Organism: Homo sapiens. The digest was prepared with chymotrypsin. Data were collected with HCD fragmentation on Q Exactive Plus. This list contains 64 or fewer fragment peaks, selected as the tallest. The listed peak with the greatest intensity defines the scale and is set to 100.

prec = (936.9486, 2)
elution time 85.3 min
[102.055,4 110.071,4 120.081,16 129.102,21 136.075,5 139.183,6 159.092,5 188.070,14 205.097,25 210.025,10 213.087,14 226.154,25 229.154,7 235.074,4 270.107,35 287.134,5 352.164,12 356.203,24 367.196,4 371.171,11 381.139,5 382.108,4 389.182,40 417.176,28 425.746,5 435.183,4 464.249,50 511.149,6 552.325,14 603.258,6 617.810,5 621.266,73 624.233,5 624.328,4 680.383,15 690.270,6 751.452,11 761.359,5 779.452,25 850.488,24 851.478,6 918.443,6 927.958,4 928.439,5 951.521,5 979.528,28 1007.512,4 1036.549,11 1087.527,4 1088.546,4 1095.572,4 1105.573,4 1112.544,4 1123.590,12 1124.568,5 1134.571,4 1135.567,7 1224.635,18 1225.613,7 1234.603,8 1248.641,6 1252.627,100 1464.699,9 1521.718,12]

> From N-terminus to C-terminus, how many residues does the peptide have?
17 residues.

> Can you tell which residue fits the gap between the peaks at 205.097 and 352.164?
Between the peaks lies a gap of 147.067, matching phenylalanine (F), for which the residue mass is 147.068.

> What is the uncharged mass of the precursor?
(m/z − 1.00728) × 2 = 1871.883 Da.

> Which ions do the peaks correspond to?
205.097	y1+
352.164	y2+
621.266	y5+
356.203	b3+
552.325	b5+
680.383	b6+
779.452	b7+
850.488	b8+
425.746	b8++
979.528	b9+
1036.549	b10+
1123.590	b11+
1252.627	b12+
1464.699	b14+
1521.718	b15+
761.359	b15++
603.258	y5-H2O+
1105.573	b11-H2O+
1234.603	b12-H2O+
617.810	b12-H2O++
751.452	a7+
1224.635	a12+
928.439	prec-NH3++
213.087	int PD
270.107	int PDG
417.176	int PDGF
102.055	immonium E
120.081	immonium F
159.092	immonium W

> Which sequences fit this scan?
RAQPVQVAEGSEPDGFW
Reliability: almost certain
Other contenders: nothing close

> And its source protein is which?
Gelsolin (GSN, P06396), residues 626 to 642.

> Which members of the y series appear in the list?
y1, y2 and y5.

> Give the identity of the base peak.
m/z 1252.627, ion b12+, the first 12 residues (RAQPVQVAEGSE), charge 1+.